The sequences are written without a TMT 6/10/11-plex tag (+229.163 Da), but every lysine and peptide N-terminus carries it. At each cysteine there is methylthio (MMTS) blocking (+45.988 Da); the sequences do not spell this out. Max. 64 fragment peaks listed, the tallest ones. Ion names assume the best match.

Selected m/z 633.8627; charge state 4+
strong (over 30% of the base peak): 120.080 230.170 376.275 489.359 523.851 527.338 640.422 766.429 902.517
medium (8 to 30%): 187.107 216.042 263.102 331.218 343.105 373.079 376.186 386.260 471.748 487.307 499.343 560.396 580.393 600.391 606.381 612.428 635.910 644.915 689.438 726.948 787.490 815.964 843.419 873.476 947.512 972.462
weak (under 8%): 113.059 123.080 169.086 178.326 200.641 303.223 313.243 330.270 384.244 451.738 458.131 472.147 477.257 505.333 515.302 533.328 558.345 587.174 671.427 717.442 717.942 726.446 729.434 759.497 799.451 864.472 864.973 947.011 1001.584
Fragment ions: 376.28 (y_1), 489.36 (y_2), 560.40 (y_3), 689.44 (y_4), 523.85 (y_5^2), 580.39 (y_6^2), 644.92 (y_7^2), 766.43 (y_8^2), 815.96 (y_9^2), 873.48 (y_10^2), 947.01 (y_11^2), 331.22 (b_1), 527.34 (b_3), 640.42 (b_4), 787.49 (b_5), 902.52 (b_6), 1001.58 (b_7), 671.43 (y_4-H2O), 635.91 (y_7-H2O^2), 864.47 (y_10-H2O^2), 303.22 (a_1), 499.34 (a_3), 612.43 (a_4), 759.50 (a_5), 263.10 (internal FD), 343.11 (internal VY(+79.97)), 373.08 (internal Y(+79.97)E), 376.19 (internal LFD), 458.13 (internal DVY(+79.97)), 472.15 (internal VY(+79.97)E), 487.31 (internal KE), 558.35 (internal KEA), 587.17 (internal DVY(+79.97)E), 600.39 (internal EIK), 729.43 (internal EIKE), 843.42 (internal Y(+79.97)EIK), 120.08 (F immonium), 216.04 (Y(ph) immonium), 230.17 (whole tag), 864.97 (y_10-H2O^2 13C), 947.51 (y_11^2 13C)
First choice: TPVLFDVY(+79.97)EIKEAIK 0.99
Modifications: phosphorylation on Y8 | Formula: C108[13C]12H194N20[15N]3O33P | Error: -1.7 ppm | Bond coverage: 13 of 14 | Protein match: Annexin A11 (Anxa11, P97384) | Position in protein: 270-284

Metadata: The sample was obtained from Mus musculus. Recorded for this sample: strain: C57BL/6J; material: quadriceps muscle; extract: TiO2 phosphopeptide enrichment (acetyl-lysine flow-through); sex: female; mixed groups: young, aged, aged + Corylin, pooled reference. Enzymatic digestion was performed using trypsin. Acquired on Orbitrap Fusion Lumos.